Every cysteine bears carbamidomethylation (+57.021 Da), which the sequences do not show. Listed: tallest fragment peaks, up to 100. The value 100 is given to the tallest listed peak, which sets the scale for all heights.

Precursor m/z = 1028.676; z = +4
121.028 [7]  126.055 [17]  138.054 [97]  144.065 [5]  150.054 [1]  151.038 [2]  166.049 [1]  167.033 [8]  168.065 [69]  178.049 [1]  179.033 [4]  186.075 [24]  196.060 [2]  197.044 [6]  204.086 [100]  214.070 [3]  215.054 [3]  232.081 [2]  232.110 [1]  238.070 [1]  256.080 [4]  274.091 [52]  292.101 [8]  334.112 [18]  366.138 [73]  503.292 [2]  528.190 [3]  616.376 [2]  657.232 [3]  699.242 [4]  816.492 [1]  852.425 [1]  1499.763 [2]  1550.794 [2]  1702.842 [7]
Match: CVYN(+2610.93)FSILTVQR at M+1 (prob. 90%)
Chemical formula: C167H268N26O90S
Matched intensity: 83%
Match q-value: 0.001
Protein match: Lipocalin/cytosolic fatty-acid binding domain-containing protein (LOC100050100, A0A9L0RPN5)
Species: Equus caballus
Observed mass: 4110.675 Da (M+1 peak)
Fragment assignments:
m/z 138.054: HexNAc fragment oxonium
m/z 144.065: HexNAc fragment oxonium
m/z 168.065: HexNAc-2H2O oxonium
m/z 186.075: HexNAc-H2O oxonium
m/z 204.086: HexNAc oxonium
m/z 232.110: a2
m/z 274.091: NeuAc-H2O oxonium
m/z 292.101: NeuAc oxonium
m/z 366.138: HexHexNAc oxonium
m/z 503.292: y4
m/z 528.190: Hex2HexNAc oxonium
m/z 616.376: y5
m/z 657.232: HexHexNAcNeuAc oxonium
m/z 816.492: y7
m/z 1499.763: Y0
m/z 1702.842: Y1

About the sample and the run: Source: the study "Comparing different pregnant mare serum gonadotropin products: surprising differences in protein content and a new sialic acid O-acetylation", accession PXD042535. The biological source of the sample is Equus caballus. Sample conditions: material: pregnant mare serum gonadotropin product; product: company A. The protease here was trypsin. Data were collected on Q Exactive.